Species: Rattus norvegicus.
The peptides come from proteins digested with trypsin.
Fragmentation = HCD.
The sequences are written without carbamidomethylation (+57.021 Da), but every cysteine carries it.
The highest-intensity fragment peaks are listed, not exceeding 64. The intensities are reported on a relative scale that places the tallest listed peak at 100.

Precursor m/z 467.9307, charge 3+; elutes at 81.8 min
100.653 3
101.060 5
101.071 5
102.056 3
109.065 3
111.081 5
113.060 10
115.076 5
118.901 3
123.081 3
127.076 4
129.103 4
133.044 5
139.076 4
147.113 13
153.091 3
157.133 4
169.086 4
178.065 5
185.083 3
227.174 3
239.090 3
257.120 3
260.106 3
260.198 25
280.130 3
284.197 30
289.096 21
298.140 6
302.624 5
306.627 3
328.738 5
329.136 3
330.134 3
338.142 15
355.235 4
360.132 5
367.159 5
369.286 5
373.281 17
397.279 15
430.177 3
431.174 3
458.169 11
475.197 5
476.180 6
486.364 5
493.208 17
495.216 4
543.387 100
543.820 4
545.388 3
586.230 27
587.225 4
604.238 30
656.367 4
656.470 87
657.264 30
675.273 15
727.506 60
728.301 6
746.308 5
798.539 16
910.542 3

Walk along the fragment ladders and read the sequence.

The neutral mass is 1400.770 Da for the 3+ precursor at m/z 467.9307.

Starting from water plus a proton (19.018), the y series reads from the C-terminus:
y1 147.113: +128.095 = K
y2 260.198: +113.085 = L/I
y3 373.281: +113.083 = L/I
y4 486.364: +113.083 = L/I
y5 543.387: +57.023 = G
y6 656.470: +113.083 = L/I
y7 727.506: +71.036 = A
y8 798.539: +71.033 = A
Delta (MH+ - last y): 603.24 = an unread stretch

With a proton (1.007) as the starting point, the b ladder from the N-terminus reads:
b(n) 476.180: +475.173 = an unread stretch
b(n) 604.238: +128.058 = Q
b(n) 675.273: +71.035 = A
b(n) 746.308: +71.035 = A

Partial sequence: <gap 475.173>QAALGLLLK. I and L are not distinguished.

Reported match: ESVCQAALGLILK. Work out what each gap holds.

The gap of 475.173 is ESVC(cam), calculated 475.174.
The whole peptide comes to 1400.770 Da, against 1400.770 measured.

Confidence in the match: very high, 99%
Peak assignments: {"101.071": "Q immonium", "102.056": "a1", "129.103": "y1-H2O", "133.044": "C(cam) immonium", "147.113": "y1", "227.174": "int. LI", "260.106": "int. VC", "260.198": "y2", "284.197": "int. LGL", "289.096": "int. CQ", "298.140": "b3-H2O", "328.738": "y6++", "355.235": "int. ALGL", "360.132": "int. CQA", "373.281": "y3", "397.279": "int. LGLI", "458.169": "b4-H2O", "475.197": "int. SVCQ", "476.180": "b4", "486.364": "y4", "543.387": "y5", "543.820": "y10++", "586.230": "b5-H2O", "604.238": "b5", "656.470": "y6", "657.264": "b6-H2O", "675.273": "b6", "727.506": "y7", "728.301": "b7-H2O", "746.308": "b7", "798.539": "y8"}